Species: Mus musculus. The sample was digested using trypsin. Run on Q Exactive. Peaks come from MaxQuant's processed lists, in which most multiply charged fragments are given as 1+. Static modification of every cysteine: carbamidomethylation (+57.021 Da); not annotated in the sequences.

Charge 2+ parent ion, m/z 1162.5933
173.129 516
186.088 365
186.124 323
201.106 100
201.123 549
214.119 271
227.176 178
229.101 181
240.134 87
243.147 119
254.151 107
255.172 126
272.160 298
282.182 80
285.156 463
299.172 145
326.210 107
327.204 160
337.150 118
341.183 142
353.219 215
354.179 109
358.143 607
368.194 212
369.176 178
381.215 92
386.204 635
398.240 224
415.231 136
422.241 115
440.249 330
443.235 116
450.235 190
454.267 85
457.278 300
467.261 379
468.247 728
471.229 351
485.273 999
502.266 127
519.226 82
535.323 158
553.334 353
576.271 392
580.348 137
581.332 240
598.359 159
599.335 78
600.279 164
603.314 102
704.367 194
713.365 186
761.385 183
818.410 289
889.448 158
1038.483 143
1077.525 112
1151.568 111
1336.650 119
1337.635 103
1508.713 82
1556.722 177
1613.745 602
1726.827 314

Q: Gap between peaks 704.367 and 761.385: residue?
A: With a residue mass of 57.021, glycine (G) matches the gap of 57.018.

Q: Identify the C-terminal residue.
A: S, serine.

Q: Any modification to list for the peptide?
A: No reportable modification.

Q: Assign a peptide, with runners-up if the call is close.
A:
#1 SLANVILGGYGTTSTAGGKPMEIS 0.99

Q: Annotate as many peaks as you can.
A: 173.129 [a2] | 186.088 [internal AN] | 186.124 [internal GK] | 201.106 [internal PM-CO] | 201.123 [b2] | 214.119 [internal NV] | 227.176 [internal IL] | 229.101 [internal PM] | 243.147 [internal GGK] | 254.151 [b3-H2O] | 272.160 [b3] | 285.156 [internal ANV] | 299.172 [internal LAN] | 327.204 [internal NVI] | 358.143 [internal PME] | 368.194 [b4-H2O] | 369.176 [b4-NH3] | 386.204 [b4] | 398.240 [internal LANV] | 457.278 [a5] | 467.261 [b5-H2O] | 468.247 [b5-NH3] | 471.229 [internal PMEI] | 485.273 [b5] | 576.271 [y5] | 580.348 [b6-H2O] | 581.332 [b6-NH3] | 598.359 [b6] | 704.367 [y6] | 761.385 [y7] | 818.410 [y8] | 889.448 [y9] | 1077.525 [y11] | 1336.650 [y14] | 1556.722 [y16] | 1613.745 [y17] | 1726.827 [y18]

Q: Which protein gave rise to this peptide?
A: NAD(P) transhydrogenase, mitochondrial (Nnt, Q61941), residues 883 to 906.

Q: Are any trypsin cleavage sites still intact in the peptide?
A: Zero.

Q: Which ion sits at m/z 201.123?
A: Assignment for m/z 201.123: b2, i.e. the first 2 residues (SL), charge 1+.

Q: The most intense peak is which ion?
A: The annotation at m/z 485.273 is b5, which stands for the first 5 residues (SLANV), charge 1+.